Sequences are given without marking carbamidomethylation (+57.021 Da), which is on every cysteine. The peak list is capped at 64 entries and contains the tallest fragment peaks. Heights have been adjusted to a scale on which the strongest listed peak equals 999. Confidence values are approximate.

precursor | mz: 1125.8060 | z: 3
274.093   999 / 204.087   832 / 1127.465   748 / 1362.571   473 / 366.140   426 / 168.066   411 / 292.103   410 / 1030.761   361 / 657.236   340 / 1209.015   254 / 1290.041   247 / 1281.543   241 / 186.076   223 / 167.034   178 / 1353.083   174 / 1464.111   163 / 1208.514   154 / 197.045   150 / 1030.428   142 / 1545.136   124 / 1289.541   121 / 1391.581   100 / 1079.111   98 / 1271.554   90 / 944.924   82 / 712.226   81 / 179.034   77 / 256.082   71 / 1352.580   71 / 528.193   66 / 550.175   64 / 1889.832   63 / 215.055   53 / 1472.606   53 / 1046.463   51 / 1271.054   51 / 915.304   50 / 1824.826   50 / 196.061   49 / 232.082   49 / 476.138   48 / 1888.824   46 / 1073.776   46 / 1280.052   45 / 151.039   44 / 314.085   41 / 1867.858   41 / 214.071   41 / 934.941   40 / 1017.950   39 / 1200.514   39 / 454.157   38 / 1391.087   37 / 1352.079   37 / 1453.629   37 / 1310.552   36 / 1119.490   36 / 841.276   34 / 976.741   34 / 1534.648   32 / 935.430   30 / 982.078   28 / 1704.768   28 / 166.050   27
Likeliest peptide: no confident match

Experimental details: Origin (species): Homo sapiens. The study maps the protease cleavage sites that release shed mesothelin (MSLN) from cells, to support an antibody and CAR T cells that bind the juxta-membrane region. Shed MSLN was immunoaffinity-purified from patient ascites, fractionated and trypsin-digested to identify its C-terminal ends by LC-MS. Shed MSLN isolated from ascites on an SS1P immunotoxin anti-MSLN affinity column (NHS-Sepharose), eluted at pH 3.0, fractionated, trypsin digested; LC-MS/MS on Orbitrap Fusion. Sample conditions: extract: anti-MSLN affinity-purified shed MSLN, trypsin digest; fraction: fraction 5. The sample was digested using trypsin. The experiment used Orbitrap Fusion as its mass spectrometer.